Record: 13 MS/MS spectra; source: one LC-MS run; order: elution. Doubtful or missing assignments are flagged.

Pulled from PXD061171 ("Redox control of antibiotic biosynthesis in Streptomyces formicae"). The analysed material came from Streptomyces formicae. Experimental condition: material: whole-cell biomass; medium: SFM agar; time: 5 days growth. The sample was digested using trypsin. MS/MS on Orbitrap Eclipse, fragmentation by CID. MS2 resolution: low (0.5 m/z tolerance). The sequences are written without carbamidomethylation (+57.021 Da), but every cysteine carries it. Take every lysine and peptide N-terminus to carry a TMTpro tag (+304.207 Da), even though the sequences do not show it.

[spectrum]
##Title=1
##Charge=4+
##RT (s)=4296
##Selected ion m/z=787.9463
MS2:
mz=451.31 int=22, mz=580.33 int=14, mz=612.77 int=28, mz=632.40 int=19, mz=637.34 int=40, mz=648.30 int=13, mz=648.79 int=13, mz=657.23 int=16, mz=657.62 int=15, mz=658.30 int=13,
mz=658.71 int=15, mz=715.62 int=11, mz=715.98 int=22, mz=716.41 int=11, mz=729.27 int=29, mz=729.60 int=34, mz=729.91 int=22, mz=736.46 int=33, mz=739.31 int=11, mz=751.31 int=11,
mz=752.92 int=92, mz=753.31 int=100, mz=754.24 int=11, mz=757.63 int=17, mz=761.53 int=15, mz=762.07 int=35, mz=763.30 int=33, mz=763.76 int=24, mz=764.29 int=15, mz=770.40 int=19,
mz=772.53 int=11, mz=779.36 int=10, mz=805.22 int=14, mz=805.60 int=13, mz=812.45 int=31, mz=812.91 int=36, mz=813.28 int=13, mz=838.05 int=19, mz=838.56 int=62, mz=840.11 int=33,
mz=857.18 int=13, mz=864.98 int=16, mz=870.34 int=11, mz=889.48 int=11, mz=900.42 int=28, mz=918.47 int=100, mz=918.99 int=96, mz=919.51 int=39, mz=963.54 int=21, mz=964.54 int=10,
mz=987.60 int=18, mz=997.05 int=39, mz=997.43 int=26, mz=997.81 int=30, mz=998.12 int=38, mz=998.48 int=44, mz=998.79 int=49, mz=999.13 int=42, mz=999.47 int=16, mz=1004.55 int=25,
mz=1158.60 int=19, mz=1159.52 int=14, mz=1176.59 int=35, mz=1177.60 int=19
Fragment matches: 451.31: y1, 580.33: y2, 637.34: y3, 736.46: y4, 963.54: y6, 812.45: y9^2, 870.34: y10^2, 918.47: y11^2, 715.98: y14^3, 840.11: y18^3, 632.40: b3, 889.48: b6, 1004.55: b7, 1176.59: b9, 657.23: b10^2, 729.60: b15^3, 1158.60: b9-H2O, 964.54: y6 M+1, 1159.52: b9-H2O M+1, 1177.60: b9 M+1
Candidate: VLDTGVDATHPDLKDQVVGEK
Conf.: high, 99%
Alternatives: none found
From protein: Peptidase S8/S53 domain-containing protein (KY5_5080, A0A291QEW0)
Peptide ends: one end was not made by the enzyme

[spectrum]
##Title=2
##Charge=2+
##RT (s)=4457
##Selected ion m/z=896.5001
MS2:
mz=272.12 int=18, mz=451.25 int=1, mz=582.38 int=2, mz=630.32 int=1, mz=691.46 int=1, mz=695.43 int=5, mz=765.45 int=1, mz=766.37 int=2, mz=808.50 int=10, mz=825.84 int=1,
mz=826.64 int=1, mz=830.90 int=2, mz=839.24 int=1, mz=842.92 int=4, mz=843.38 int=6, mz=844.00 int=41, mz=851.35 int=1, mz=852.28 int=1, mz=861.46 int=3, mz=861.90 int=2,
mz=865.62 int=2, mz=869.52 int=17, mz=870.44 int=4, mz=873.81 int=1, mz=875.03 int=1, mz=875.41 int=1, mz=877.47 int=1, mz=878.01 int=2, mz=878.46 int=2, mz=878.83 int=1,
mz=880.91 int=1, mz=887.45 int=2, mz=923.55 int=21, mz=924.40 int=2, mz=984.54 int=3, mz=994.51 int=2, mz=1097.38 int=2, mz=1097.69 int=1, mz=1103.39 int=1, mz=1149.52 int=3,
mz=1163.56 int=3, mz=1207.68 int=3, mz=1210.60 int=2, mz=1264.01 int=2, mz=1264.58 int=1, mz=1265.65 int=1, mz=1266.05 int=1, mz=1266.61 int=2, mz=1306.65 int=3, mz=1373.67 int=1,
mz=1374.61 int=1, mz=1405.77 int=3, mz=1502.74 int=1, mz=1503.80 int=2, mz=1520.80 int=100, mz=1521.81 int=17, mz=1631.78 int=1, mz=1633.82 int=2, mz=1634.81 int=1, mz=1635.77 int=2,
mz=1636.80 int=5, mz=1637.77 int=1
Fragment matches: 272.12: y2, 869.52: y8, 984.54: y9, 582.38: b3, 695.43: b4, 808.50: b5, 923.55: b6, 994.51: b7, 1207.68: b9, 1306.65: b10, 1405.77: b11, 1520.80: b12, 870.44: y8 M+1, 924.40: b6 M+1, 1521.81: b12 M+1
Candidate: GGYILN(deam)ANVVVDPR
Conf.: high, 99%
Alternatives: none found
From protein: Peptidase S8/S53 domain-containing protein (KY5_5080, A0A291QEW0)

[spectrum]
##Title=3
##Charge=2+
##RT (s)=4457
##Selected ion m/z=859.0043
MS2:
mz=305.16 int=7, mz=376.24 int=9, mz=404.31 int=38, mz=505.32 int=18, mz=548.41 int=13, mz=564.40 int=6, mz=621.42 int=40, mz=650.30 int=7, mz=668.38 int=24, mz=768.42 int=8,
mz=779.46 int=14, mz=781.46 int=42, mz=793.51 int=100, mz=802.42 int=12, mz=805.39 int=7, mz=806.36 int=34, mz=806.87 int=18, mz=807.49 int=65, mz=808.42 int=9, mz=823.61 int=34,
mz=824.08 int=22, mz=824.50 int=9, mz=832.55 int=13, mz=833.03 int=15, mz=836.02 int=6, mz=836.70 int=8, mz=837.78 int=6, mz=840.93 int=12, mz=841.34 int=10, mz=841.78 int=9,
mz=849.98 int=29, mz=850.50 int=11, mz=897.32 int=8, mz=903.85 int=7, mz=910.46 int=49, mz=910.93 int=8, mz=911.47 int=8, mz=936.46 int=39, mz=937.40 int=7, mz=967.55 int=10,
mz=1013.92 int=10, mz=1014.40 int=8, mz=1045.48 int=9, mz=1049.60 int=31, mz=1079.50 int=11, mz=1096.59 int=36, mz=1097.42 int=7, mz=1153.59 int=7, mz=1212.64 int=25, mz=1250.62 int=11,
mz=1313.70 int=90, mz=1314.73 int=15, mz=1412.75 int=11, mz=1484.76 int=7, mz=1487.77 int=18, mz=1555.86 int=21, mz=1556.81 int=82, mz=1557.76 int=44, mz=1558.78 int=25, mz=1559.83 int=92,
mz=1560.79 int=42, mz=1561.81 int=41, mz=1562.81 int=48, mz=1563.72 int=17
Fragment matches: 564.40: y2, 621.42: y3, 807.49: y5, 936.46: y6, 1049.60: y7, 1212.64: y8, 1313.70: y9, 404.31: b1, 505.32: b2, 668.38: b3, 781.46: b4, 910.46: b5, 967.55: b6, 1096.59: b7, 1153.59: b8, 793.51: b9^2, 650.30: b3-H2O, 376.24: a1, 849.98: prec-H2O^2, 808.42: y5 M+1, 937.40: y6 M+1, 1097.42: b7 M+1, 1314.73: y9 M+1
Candidate: VTYIEGEGKL
Conf.: high, 99%
Alternatives: none found
From protein: Dihydrolipoyl dehydrogenase (KY5_2165, A0A291Q6R6)
Peptide ends: one end was not made by the enzyme

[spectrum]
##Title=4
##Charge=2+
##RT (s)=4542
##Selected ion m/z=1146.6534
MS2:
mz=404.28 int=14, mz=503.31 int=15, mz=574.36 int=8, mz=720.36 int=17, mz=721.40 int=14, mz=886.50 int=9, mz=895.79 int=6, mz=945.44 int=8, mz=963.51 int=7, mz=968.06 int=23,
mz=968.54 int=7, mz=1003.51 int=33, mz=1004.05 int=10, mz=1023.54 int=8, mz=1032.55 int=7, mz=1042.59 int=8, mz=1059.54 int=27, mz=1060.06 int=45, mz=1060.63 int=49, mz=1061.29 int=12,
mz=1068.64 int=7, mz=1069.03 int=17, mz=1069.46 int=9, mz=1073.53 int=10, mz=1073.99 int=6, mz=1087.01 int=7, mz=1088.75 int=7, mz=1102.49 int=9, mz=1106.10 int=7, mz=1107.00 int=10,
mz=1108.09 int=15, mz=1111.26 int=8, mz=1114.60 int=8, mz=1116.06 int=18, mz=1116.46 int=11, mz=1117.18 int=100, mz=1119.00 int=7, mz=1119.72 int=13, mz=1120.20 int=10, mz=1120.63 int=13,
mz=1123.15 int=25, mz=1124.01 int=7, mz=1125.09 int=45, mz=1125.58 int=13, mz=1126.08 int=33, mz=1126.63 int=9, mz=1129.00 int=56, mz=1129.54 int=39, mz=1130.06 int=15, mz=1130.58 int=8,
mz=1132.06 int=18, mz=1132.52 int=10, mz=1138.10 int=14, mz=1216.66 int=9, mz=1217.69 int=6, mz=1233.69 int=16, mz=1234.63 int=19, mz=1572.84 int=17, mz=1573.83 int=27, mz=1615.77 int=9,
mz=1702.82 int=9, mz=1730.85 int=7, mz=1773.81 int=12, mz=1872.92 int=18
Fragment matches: 720.36: y6, 895.79: y18^2, 404.28: b1, 503.31: b2, 574.36: b3, 963.51: b8, 1233.69: b11, 1572.84: b14, 1060.06: b19^2, 1042.59: y9-NH3, 1216.66: b11-NH3, 886.50: y18-H2O^2 or b16^2, 1003.51: b18^2 or b9-NH3, 1059.54: y9 or b10-H2O, 1217.69: b11-NH3 M+1
Candidate: VVASGGTSGGRPLEVVYALR
Conf.: fairly high, 90%
Alternatives: none found
From protein: Uncharacterized protein (KY5_6407c, A0A291QJ05)
Peptide ends: one end was not made by the enzyme

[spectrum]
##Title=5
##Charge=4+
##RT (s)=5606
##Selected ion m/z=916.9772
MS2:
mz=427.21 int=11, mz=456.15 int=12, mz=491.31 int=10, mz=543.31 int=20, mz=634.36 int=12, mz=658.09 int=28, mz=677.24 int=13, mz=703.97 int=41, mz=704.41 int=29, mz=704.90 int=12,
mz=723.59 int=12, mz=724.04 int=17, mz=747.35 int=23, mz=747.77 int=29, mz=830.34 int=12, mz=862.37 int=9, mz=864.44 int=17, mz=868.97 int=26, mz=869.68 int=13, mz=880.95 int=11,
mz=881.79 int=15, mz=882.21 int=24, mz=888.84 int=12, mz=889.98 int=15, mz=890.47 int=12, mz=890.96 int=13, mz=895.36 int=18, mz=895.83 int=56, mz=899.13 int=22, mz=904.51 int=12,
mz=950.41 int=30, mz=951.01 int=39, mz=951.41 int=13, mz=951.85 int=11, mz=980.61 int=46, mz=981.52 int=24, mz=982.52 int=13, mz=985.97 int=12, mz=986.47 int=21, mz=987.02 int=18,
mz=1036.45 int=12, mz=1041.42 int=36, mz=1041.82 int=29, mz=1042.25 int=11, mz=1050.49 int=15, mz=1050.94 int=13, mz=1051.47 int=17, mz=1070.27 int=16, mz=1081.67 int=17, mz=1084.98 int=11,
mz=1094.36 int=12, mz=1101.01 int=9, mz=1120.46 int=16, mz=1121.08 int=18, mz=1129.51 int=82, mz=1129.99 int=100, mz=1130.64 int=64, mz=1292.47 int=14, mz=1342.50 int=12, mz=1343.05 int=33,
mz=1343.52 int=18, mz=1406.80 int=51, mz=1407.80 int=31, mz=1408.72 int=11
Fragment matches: 456.15: y4, 543.31: y5, 980.61: y9, 1081.67: y10, 1406.80: y13, 703.97: y13^2, 868.97: b12^2, 950.41: b13^2, 985.97: b14^2, 1050.49: b15^2, 1094.36: b16^2, 1129.99: b17^2, 1343.05: b21^2, 981.52: y9 M+1, 1407.80: y13 M+1
Candidate: VERPLYPFDEDAYAESAPDLTPVQLSPLAR picked at isotope +1
Conf.: fairly high, 90%
Alternatives: none found
From protein: MlrC (KY5_0959c, A0A291Q3A4)

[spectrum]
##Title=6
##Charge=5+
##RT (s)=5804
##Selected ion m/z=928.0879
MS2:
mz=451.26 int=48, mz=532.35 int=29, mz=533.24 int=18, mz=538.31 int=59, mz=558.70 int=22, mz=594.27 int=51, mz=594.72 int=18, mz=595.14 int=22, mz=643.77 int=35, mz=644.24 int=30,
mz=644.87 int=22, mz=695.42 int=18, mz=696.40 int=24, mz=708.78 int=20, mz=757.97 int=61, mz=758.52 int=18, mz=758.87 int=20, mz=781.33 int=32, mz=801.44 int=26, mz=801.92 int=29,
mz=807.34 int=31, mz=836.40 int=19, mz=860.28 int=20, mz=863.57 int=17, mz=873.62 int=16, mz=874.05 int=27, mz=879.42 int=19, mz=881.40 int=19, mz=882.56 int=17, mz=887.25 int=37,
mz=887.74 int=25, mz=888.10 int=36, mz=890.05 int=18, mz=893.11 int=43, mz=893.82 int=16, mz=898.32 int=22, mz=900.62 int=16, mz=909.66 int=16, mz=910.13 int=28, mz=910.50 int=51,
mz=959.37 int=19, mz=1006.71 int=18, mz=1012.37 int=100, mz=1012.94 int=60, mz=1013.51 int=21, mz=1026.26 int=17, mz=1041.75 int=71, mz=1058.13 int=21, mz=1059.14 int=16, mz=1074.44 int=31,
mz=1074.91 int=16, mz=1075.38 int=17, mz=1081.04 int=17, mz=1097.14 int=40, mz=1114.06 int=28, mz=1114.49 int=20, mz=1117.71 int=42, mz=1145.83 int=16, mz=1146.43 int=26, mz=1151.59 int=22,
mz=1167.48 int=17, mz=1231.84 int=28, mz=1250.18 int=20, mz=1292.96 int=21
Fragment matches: 451.26: y1, 538.31: y2, 781.33: y5, 1012.37: y22^3, 1250.18: y29^3, 1074.44: y17^2 or y24^3
Candidate: NQQVNDLAVEVSPEKIDQADADWIFTGVYGDASK picked at isotope +1
Conf.: low, 55%
Alternatives: none found

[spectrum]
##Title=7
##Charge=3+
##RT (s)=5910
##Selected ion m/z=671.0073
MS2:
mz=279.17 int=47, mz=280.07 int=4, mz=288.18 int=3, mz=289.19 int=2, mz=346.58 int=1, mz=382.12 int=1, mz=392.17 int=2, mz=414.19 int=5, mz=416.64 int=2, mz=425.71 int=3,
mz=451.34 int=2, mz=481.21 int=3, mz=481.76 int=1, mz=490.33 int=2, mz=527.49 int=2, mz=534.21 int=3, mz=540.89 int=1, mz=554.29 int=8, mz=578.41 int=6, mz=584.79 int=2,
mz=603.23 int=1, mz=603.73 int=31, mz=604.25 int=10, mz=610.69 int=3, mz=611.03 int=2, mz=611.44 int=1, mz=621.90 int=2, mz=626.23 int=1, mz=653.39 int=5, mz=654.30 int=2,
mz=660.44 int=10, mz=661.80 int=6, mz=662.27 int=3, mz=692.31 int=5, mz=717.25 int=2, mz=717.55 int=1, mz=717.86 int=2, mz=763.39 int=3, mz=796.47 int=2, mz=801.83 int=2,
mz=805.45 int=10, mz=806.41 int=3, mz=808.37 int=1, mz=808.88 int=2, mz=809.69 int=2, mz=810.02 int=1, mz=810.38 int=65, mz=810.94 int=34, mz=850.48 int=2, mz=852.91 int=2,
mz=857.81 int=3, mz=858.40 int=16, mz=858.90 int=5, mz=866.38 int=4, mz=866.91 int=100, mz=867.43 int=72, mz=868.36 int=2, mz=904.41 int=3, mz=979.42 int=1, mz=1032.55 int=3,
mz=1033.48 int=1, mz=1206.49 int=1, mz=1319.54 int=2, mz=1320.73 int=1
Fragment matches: 279.17: y2, 392.17: y3, 578.41: y4, 805.45: y6, 904.41: y7, 1032.55: y8, 763.39: b5, 850.48: b6, 979.42: b7, 554.29: b8^2, 603.73: b9^2, 660.44: b10^2, 810.38: b12^2, 866.91: b13^2, 481.21: b7-H2O^2, 858.40: b13-H2O^2 or b13-NH3^2, 806.41: y6 M+1, 1033.48: y8 M+1
Candidate: DGSQASEQVLNWLPY
Conf.: fairly high, 90%
Alternatives: none found
From protein: Uncharacterized protein (KY5_6405c, A0A291QIZ3)
Peptide ends: one end was not made by the enzyme

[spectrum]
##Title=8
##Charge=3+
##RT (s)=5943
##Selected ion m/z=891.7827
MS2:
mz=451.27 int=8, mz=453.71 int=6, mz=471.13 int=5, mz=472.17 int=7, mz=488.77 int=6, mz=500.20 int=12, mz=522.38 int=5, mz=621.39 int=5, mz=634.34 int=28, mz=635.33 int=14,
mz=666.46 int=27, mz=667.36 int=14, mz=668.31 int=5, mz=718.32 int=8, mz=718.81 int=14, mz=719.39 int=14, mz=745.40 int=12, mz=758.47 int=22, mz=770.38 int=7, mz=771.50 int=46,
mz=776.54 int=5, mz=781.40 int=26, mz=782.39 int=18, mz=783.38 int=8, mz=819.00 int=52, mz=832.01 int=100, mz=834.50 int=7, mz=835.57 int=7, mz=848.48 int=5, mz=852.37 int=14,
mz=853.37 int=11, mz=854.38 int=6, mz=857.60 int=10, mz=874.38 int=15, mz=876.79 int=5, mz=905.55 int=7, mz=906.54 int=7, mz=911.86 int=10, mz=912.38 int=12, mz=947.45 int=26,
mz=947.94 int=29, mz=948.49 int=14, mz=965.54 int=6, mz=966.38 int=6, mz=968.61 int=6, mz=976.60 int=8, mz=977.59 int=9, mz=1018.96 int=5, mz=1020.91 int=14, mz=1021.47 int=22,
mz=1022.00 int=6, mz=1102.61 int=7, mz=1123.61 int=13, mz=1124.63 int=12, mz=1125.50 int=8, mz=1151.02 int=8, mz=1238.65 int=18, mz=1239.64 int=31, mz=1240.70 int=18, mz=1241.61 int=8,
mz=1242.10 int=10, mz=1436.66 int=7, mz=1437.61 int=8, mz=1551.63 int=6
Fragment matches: 634.34: y6, 781.40: y7, 852.37: y8, 965.54: y9, 718.81: y13^2, 666.46: b3, 834.50: b5, 905.55: b6, 976.60: b7, 1123.61: b8, 1238.65: b9, 1020.91: b16^2, 1102.61: y21-H2O^2, 745.40: b4-H2O, 635.33: y6 M+1, 667.36: b3 M+1
Candidate: FTIPAAAFDPDEELAFDGSSIR
Conf.: fairly high, 90%
Alternatives: none found
From protein: Glutamine synthetase (KY5_2186, A0A291Q6Z0)
Peptide ends: one end was not made by the enzyme

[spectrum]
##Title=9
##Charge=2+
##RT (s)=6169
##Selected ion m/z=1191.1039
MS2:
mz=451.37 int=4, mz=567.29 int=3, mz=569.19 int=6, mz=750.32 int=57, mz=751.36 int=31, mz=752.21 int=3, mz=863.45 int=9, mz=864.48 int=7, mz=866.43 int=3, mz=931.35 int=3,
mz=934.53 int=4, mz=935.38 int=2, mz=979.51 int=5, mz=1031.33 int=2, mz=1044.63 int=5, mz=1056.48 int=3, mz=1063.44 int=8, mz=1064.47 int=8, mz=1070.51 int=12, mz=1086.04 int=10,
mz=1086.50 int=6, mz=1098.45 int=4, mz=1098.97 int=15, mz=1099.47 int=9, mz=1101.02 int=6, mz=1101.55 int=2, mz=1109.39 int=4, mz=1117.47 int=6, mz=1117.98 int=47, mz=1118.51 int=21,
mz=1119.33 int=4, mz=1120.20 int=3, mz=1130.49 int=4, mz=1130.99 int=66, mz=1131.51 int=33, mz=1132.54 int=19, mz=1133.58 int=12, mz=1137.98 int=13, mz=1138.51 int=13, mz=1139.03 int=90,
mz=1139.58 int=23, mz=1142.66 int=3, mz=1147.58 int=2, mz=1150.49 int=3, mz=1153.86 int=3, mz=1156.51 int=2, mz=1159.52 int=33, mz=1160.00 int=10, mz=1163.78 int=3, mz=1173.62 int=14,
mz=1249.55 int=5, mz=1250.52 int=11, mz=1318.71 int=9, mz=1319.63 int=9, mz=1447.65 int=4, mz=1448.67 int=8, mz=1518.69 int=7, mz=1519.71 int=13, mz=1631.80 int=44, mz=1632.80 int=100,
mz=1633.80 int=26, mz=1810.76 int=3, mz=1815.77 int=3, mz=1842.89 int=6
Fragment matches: 750.32: y7, 863.45: y8, 1063.44: y10, 1249.55: y11, 1318.71: b9, 1447.65: b10, 1518.69: b11, 1631.80: b12, 751.36: y7 M+1
Candidate: APVTCEAVWEALPLGSDVY
Conf.: fairly high, 85%
Alternatives: none found
From protein: DUF3830 domain-containing protein (KY5_2971c, A0A291Q8F8)
Peptide ends: one end was not made by the enzyme

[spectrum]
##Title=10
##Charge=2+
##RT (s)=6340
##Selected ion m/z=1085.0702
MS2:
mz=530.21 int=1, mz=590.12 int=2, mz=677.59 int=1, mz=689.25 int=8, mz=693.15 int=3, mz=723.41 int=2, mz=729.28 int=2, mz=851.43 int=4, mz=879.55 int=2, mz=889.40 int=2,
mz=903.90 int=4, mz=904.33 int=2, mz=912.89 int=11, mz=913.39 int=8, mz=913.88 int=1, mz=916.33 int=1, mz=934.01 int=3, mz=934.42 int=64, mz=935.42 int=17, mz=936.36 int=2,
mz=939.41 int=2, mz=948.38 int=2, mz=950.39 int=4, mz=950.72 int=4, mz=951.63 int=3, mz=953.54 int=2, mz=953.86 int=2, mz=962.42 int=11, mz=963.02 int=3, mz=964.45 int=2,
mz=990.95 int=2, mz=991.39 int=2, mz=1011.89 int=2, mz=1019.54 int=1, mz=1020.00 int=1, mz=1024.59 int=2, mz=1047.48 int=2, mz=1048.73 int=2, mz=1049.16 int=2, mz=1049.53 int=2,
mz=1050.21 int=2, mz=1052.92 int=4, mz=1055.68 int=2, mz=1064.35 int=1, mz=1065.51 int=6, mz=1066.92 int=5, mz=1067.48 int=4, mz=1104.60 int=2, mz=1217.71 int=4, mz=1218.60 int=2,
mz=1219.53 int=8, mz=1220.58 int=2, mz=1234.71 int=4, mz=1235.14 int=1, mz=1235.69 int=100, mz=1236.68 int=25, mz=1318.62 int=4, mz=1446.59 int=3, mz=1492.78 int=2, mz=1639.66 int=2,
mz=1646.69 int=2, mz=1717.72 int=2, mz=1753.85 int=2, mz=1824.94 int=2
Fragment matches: 530.21: y6, 934.42: y9, 1219.53: y12, 1318.62: y13, 1446.59: y14, 1646.69: y16, 723.41: b4, 851.43: b5, 950.39: b6, 1065.51: b7, 1235.69: b9, 1753.85: b13, 1824.94: b14, 1217.71: b9-H2O, 935.42: y9 M+1, 1220.58: y12 M+1, 1236.68: b9 M+1
Candidate: FASLQVDGLPCFNAVGGL
Conf.: high, 99%
Alternatives: none found
From protein: Dimethylglycine oxidase (KY5_1140, A0A291Q3R3)
Peptide ends: one end was not made by the enzyme

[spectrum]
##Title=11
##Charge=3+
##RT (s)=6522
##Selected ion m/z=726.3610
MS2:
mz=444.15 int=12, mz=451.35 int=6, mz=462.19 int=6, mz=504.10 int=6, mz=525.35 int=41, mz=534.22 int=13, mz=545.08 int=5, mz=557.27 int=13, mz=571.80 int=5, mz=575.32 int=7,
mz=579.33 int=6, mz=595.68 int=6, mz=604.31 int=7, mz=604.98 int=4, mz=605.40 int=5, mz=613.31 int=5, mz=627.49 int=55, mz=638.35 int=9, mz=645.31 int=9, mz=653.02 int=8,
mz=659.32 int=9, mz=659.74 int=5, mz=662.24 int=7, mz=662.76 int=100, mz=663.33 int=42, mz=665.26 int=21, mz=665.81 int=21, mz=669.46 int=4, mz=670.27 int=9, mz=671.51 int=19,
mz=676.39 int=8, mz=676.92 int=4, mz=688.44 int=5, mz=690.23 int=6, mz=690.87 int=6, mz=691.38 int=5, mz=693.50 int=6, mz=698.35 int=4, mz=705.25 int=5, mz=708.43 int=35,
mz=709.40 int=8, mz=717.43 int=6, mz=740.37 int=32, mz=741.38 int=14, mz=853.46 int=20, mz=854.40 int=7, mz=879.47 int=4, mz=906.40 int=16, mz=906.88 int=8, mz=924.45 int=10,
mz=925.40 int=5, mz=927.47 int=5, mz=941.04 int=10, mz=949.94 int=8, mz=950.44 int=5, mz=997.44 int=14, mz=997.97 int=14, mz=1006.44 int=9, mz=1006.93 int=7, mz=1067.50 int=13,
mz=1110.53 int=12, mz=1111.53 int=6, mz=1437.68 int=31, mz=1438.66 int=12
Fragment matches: 740.37: y6, 853.46: y7, 924.45: y8, 1110.53: y9, 638.35: b3, 1067.50: b7, 534.22: b7^2, 627.49: b8^2, 662.76: b9^2, 1437.68: b10, 906.40: b13^2, 949.94: b14^2, 1006.44: b15^2, 717.43: b4-H2O, 941.04: b14-H2O^2, 997.44: b15-H2O^2, 741.38: y6 M+1, 854.40: y7 M+1, 925.40: y8 M+1, 1111.53: y9 M+1, 1438.66: b10 M+1
Candidate: ADFPCTAWAIPNYSLF
Conf.: fairly high, 90%
Alternatives: none found
From protein: Radical SAM protein required for addition of adenosine to hopane skeleton, HpnH (KY5_7139, A0A291QKV4)
Peptide ends: one end was not made by the enzyme

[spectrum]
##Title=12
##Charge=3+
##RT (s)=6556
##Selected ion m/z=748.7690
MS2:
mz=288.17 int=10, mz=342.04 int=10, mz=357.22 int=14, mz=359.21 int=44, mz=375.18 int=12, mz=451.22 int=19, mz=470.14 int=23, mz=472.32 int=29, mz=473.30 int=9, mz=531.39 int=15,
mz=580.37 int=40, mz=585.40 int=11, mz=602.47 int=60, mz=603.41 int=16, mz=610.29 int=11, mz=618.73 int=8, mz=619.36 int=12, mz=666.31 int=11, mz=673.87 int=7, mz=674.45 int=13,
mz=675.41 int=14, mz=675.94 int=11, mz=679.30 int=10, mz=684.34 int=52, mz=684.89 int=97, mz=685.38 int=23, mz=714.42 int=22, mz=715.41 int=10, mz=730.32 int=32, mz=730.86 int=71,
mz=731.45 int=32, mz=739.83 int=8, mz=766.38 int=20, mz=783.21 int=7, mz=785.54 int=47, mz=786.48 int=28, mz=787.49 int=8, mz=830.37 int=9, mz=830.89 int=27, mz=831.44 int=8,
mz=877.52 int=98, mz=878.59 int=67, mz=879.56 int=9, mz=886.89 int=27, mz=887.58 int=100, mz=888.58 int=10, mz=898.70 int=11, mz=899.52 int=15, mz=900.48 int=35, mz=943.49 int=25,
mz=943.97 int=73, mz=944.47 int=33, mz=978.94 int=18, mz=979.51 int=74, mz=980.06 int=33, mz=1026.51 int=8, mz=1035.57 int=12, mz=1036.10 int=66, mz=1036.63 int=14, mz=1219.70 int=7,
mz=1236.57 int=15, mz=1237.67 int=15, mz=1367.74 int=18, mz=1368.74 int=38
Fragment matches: 288.17: y2, 359.21: y3, 472.32: y4, 585.40: y5, 714.42: y6, 785.54: y7, 898.70: y8, 1367.74: y12, 684.34: y12^2, 531.39: b2, 602.47: b3, 877.52: b5, 610.29: b8^2, 673.87: b9^2, 730.86: b10^2, 766.38: b11^2, 830.89: b12^2, 886.89: b13^2, 943.97: b14^2, 979.51: b15^2, 1035.57: b16^2, 675.41: y12-H2O^2, 731.45: b4-H2O, 1026.51: y9 or b16-H2O^2, 473.30: y4 M+1, 603.41: b3 M+1, 715.41: y6 M+1, 786.48: y7 M+1, 878.59: b5 M+1
Candidate: LLAFQPDEQIAEILAIR
Conf.: high, 99%
Alternatives: none found
From protein: DNA gyrase subunit A (gyrA, A0ABY3WC00)
Peptide ends: one end was not made by the enzyme

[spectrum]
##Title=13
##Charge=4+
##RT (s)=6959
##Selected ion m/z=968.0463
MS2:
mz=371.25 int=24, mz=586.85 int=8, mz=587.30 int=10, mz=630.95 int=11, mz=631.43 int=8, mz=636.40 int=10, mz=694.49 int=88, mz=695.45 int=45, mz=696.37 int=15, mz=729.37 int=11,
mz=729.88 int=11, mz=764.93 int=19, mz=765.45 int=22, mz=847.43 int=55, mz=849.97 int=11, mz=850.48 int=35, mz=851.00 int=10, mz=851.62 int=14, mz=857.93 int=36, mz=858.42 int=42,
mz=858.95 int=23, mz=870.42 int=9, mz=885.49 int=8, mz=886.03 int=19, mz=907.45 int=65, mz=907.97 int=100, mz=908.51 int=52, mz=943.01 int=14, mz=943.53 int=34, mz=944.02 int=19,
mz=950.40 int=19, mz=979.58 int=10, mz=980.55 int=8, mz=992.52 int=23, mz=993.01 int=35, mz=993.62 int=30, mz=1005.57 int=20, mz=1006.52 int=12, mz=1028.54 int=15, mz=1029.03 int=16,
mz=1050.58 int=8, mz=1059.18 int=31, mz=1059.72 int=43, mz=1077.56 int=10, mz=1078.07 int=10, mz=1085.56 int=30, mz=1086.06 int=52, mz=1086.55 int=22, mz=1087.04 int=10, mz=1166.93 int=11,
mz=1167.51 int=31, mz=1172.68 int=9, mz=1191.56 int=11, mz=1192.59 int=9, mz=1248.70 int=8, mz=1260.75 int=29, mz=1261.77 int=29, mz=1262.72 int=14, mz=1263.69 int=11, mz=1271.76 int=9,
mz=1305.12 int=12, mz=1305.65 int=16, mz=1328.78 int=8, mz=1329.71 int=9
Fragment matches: 371.25: y3, 694.49: y6, 850.48: y8, 979.58: y9, 1050.58: y10, 1260.75: y12, 630.95: y12^2, 849.97: y16^2, 885.49: y17^2, 943.53: y18^2, 1028.54: y20^2, 1078.07: y21^2, 1172.68: b9, 1271.76: b10, 993.01: b18^2, 1086.06: b20^2, 1191.56: b22^2, 1305.12: b24^2, 695.45: y6 M+1
Candidate: AVVDGEVVVVDAADAVVADAPDLLPLAEGVPLLPVR picked at isotope +1
Conf.: fairly high, 90%
Alternatives: none found
From protein: Molecular chaperone Hsp90 (KY5_3622c, A0A291QA26)